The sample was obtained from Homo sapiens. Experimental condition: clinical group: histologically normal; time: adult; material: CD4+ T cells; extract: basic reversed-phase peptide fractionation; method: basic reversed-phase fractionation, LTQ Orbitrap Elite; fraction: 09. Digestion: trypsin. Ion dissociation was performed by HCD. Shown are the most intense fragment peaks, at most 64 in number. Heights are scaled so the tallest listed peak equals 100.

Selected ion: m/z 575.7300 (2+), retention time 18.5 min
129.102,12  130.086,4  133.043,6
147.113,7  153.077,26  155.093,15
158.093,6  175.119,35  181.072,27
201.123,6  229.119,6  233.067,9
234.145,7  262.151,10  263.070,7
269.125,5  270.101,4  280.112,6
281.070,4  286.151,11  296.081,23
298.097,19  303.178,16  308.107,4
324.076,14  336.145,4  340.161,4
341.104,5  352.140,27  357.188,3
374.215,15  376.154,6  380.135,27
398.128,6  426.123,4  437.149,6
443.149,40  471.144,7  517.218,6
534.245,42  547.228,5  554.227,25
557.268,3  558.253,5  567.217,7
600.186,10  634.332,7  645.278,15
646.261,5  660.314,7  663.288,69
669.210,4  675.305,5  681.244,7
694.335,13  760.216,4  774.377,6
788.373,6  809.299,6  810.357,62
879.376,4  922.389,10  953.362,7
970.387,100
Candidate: (carb)-HC(cam)FEC(cam)AQR
Confidence: confident, 99%
PTMs: carbamylation on the N-terminus, carbamidomethylation on C2 and carbamidomethylation on C5
Molecular formula: C45H67N17O15S2
Monoisotopic mass: 1149.4444 Da
Mass error: +0.9 ppm
From protein: Arf-GAP domain and FG repeat-containing protein 2 (AGFG2, O95081)
Position in protein: 46-53
Stretches of unproven order: none
Labelled peaks:
129.102,12 [unassigned]  130.086,4 [unassigned]  133.043,6 [imm. C(cam)]
147.113,7 [unassigned]  153.077,26 [a1+]  155.093,15 [unassigned]
158.093,6 [y1-NH3+]  175.119,35 [y1+]  181.072,27 [b1+]
201.123,6 [unassigned]  229.119,6 [unassigned]  233.067,9 [unassigned]
234.145,7 [unassigned]  262.151,10 [unassigned]  263.070,7 [unassigned]
269.125,5 [unassigned]  270.101,4 [unassigned]  280.112,6 [int(C(cam)F-CO)]
281.070,4 [unassigned]  286.151,11 [y2-NH3+]  296.081,23 [unassigned]
298.097,19 [unassigned]  303.178,16 [y2+]  308.107,4 [int(C(cam)F)]
324.076,14 [unassigned]  336.145,4 [unassigned]  340.161,4 [unassigned]
341.104,5 [b2+]  352.140,27 [unassigned]  357.188,3 [y3-NH3+]
374.215,15 [y3+]  376.154,6 [unassigned]  380.135,27 [unassigned]
398.128,6 [unassigned]  426.123,4 [unassigned]  437.149,6 [int(C(cam)FE)]
443.149,40 [unassigned]  471.144,7 [unassigned]  517.218,6 [y4-NH3+]
534.245,42 [y4+]  547.228,5 [unassigned]  554.227,25 [unassigned]
557.268,3 [unassigned]  558.253,5 [unassigned]  567.217,7 [parent-NH3++]
600.186,10 [unassigned]  634.332,7 [unassigned]  645.278,15 [y5-H2O+]
646.261,5 [y5-NH3+]  660.314,7 [unassigned]  663.288,69 [y5+]
669.210,4 [unassigned]  675.305,5 [unassigned]  681.244,7 [unassigned]
694.335,13 [unassigned]  760.216,4 [unassigned]  774.377,6 [unassigned]
788.373,6 [unassigned]  809.299,6 [unassigned]  810.357,62 [y6+]
879.376,4 [unassigned]  922.389,10 [unassigned]  953.362,7 [y7-NH3+]
970.387,100 [y7+]